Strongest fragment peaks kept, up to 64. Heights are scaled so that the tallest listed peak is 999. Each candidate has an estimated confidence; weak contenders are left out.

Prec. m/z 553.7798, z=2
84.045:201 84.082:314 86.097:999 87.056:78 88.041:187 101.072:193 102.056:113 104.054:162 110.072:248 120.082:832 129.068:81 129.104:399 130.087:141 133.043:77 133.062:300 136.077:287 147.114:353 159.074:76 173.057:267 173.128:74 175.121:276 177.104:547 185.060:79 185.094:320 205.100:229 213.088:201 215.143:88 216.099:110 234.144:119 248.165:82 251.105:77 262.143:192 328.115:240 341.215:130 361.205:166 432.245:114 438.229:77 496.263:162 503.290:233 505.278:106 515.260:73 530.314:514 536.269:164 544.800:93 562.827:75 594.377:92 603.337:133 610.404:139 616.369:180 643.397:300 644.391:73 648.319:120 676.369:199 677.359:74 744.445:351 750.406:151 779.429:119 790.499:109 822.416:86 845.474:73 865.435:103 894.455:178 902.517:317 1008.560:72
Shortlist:
1) DPDYLAAVDK, near certain
Chemical formula: C49H75N11O18 | Calculated monoisotopic mass: 1105.5292 Da | Matched intensity: 38% | Bond coverage: 9 of 9 | Protein's organism: Homo sapiens | Neutral mass: 1105.545 Da
Fragment assignments: 147.114: y1 +K | 262.143: y2 +D | 361.205: y3 +V | 432.245: y4 +A | 503.290: y5 +A | 616.369: y6 +L | 779.429: y7 +Y | 894.455: y8 +D | 496.263: y9²⁺ +P | 213.088: b2 +DP | 328.115: b3 +D | 129.104: y1-H2O | 130.087: y1-NH3 | 88.041: a1 | 185.094: a2 | 84.082: immonium K-NH3 | 86.097: immonium L/I | 136.077: immonium Y

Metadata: The biological source of the sample is Homo sapiens. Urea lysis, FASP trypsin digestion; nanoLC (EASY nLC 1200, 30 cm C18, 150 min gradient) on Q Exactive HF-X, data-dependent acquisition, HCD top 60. Recorded for this sample: strain: HK-2; material: cells. Enzymatic digestion was performed using trypsin. Fragmentation mode: HCD.